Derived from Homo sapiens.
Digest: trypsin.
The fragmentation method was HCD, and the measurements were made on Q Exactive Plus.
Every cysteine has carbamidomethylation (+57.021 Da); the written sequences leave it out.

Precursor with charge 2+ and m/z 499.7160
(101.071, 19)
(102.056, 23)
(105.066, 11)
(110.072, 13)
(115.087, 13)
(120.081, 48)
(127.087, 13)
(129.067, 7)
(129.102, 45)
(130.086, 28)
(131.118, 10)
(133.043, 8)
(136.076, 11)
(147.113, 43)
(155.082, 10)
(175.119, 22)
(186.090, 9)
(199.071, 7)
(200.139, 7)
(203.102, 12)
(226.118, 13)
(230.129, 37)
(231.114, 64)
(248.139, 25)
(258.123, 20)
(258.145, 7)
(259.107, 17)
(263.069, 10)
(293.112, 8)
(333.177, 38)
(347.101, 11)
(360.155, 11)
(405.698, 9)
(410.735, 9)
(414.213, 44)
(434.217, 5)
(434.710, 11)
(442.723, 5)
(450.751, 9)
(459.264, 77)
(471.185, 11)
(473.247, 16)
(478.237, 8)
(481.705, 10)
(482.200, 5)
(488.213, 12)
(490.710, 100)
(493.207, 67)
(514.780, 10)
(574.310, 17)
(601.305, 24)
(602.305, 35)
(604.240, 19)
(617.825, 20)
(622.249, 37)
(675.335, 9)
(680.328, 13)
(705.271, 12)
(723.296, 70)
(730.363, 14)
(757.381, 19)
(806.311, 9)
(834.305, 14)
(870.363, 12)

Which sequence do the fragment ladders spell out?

The 2+ precursor ion, m/z 499.7160, has neutral mass 997.417 Da.

y series, C-terminal end first, starting from the mass of water plus a proton (19.018):
y1 147.113: +128.095 = K
y? 333.177: +186.064 = perhaps W, or A + D, or E + G (order unknown)
y? 493.207: +160.030 = C(+57.02)
y? 622.249: +129.042 = E
y? 723.296: +101.047 = T
y? 870.363: +147.067 = F
From the last y ion to the whole peptide (MH+): 128.06 = Q

The steps fix QFTEC(186.064 Da)K, where a mass stands for residues that they leave open.

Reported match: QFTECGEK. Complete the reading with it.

186.064 = GE (calculated 186.064)
Whole peptide: calculated 997.417 Da, measured 997.417.

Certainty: almost certain
Marked peaks:
- 147.113: y1
- 333.177: y3
- 493.207: y4
- 622.249: y5
- 723.296: y6
- 870.363: y7
- 129.102: y1-H2O
- 130.086: y1-NH3
- 258.145: y2-H2O
- 604.240: y5-H2O
- 258.123: b2-H2O
- 259.107: b2-NH3
- 360.155: b3-NH3
- 488.213: b4-H2O
- 705.271: b6-H2O
- 834.305: b7-H2O
- 101.071: a1
- 248.139: a2
- 490.710: prec-H2O++
- 347.101: internal ECG
- 102.056: imm. E
- 120.081: imm. F
- 133.043: imm. C(cam)